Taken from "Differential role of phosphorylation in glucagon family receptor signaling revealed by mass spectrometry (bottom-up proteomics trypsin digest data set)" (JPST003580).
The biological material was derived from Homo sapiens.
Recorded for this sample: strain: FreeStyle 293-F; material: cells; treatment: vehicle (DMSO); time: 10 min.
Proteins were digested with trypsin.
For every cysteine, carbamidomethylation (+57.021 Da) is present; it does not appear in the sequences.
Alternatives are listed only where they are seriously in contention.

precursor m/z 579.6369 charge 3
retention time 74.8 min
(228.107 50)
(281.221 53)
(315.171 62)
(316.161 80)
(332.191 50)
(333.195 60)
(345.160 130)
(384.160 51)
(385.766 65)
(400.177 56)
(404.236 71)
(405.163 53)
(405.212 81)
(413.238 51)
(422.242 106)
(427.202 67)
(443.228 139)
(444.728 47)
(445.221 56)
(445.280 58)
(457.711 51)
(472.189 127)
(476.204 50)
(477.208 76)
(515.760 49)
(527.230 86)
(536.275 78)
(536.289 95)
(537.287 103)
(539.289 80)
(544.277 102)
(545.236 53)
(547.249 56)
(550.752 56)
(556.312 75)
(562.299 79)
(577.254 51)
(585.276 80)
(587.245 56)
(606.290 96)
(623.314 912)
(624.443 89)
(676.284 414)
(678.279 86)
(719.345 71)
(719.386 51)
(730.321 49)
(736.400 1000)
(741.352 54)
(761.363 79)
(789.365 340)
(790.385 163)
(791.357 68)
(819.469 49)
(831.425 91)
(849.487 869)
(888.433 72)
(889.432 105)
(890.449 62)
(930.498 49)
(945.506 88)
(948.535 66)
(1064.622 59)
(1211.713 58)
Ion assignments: y3 +QFK 422.242, y4 +N 536.289, y5 +S 623.314, y6 +I 736.400, y7 +L 849.487, y8 +V 948.535, b3 +CAL 345.160, b4 +M 476.204, b6 +EA 676.284, b7 +L 789.365, b8 +V 888.433, y3-NH3 405.212, y5-NH3 606.290, y6-NH3 719.386, int(EALV) 413.238, int(ISNQ) 443.228, int(SNQF) 477.208
Best hit: CALMEALVLISNQFK
Confidence: fairly high
PTMs: only the fixed ones; Chemical formula: C77H129N19O22S2; Theoretical neutral mass: 1735.9001 Da; Intensity explained: 58%; Bonds covered: 9 of 14; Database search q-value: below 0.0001; Protein's organism: Homo sapiens; Precursor neutral mass: 1735.889 Da; Order not fixed by the main ion series: C1-L3, E5-A6, Q13-K15